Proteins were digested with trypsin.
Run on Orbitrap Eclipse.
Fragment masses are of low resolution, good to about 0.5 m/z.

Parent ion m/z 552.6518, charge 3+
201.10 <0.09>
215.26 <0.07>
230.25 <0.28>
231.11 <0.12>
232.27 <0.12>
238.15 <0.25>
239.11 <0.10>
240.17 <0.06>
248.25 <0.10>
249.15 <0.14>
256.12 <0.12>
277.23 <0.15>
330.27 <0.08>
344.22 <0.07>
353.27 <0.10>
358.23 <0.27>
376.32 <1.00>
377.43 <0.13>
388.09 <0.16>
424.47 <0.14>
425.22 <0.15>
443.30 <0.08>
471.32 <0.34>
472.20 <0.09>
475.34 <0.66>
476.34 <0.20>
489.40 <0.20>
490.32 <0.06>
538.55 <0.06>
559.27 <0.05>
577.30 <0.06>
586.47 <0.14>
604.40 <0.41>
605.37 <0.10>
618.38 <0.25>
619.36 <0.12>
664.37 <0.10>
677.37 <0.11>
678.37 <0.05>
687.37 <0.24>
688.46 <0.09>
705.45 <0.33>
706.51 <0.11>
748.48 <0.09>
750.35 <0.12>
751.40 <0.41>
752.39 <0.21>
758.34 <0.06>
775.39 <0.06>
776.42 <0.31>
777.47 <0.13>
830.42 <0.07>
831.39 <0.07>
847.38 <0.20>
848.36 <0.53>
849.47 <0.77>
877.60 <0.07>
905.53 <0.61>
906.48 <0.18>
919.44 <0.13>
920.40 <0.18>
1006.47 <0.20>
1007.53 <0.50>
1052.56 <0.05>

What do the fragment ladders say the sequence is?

The precursor m/z of 552.6518 at charge 3+ translates to a neutral mass of 1654.934 Da.

Starting from water plus a proton (19.018), the y series reads from the C-terminus:
y1 376.32: +357.30 = K(+229.16)
y2 475.34: +99.02 = V
y3 604.40: +129.06 = E
y4 751.40: +147.00 = F
What is left from the last y ion to MH+: 904.54 = a stretch that the mass alone does not identify

b ions, from the N-terminus, starting at a proton (1.007):
b1 358.23: +357.22 = Q with the terminal +229.16
b2 471.32: +113.09 = L/I
b3 618.38: +147.06 = F
b4 705.45: +87.07 = S
b5 776.42: +70.97 = A
b6 905.53: +129.11 = E
b7 1052.56: +147.03 = F
From the final b ion to the full peptide (MH+, water subtracted): 585.37 = a stretch that the mass alone does not identify

The peptide [TMT6plex]-QIFSAEFEVK[TMT6plex] is the match, with a theoretical mass of 1654.934 Da. The steps do not tell L from I, so the letters chosen there are not shown by the ladders.

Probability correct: 99%
Labelled peaks: 376.32: y1 +K[TMT6plex], 475.34: y2 +V, 238.15: y2++, 604.40: y3 +E, 751.40: y4 +F, 358.23: b1 +[TMT6plex]-Q, 471.32: b2 +I, 618.38: b3 +F, 705.45: b4 +S, 776.42: b5 +A, 905.53: b6 +E, 1052.56: b7 +F, 687.37: b4-H2O, 330.27: a1, 443.30: a2, 677.37: a4, 377.43: y1 isotope, 472.20: b2 isotope, 605.37: y3 isotope, 619.36: b3 isotope, 688.46: b4-H2O isotope, 706.51: b4 isotope, 752.39: y4 isotope, 777.47: b5 isotope, 906.48: b6 isotope